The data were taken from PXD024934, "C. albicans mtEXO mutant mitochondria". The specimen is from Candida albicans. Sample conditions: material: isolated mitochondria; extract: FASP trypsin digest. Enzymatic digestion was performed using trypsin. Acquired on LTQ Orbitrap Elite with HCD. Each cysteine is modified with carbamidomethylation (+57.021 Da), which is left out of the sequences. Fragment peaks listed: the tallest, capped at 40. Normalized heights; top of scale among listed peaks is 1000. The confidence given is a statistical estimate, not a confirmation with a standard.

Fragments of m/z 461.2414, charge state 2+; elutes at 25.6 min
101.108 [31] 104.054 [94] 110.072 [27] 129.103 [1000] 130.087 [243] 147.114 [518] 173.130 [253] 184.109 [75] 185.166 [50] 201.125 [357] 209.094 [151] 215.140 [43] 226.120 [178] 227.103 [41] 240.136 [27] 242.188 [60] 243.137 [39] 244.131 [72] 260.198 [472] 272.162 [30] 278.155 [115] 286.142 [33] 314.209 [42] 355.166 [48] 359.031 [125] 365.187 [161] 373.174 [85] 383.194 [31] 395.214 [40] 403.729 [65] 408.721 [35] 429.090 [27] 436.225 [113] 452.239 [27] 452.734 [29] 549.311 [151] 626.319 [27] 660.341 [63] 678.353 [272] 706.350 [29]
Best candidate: DKELASMK - firm, 99%
PTMs: none
Molecular formula: C38H68N10O14S
Precursor error: +4.9 ppm
Share of listed intensity explained: 65%
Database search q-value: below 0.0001
Taxon: Candida albicans
Neutral mass: 920.468 Da
Order taken from the database: none
Explained peaks:
101.108: K immonium
104.054: M immonium
129.103: y1-H2O
130.087: y1-NH3
147.114: y1
215.140: internal EL-CO
226.120: b2-H2O
227.103: b2-NH3
243.137: internal EL
244.131: b2
272.162: internal LAS
278.155: y2
355.166: b3-H2O
365.187: y3
373.174: b3
395.214: y7-NH3 2+
403.729: y7 2+
436.225: y4
452.239: parent-H2O 2+
549.311: y5
626.319: b6-H2O
660.341: y6-H2O
678.353: y6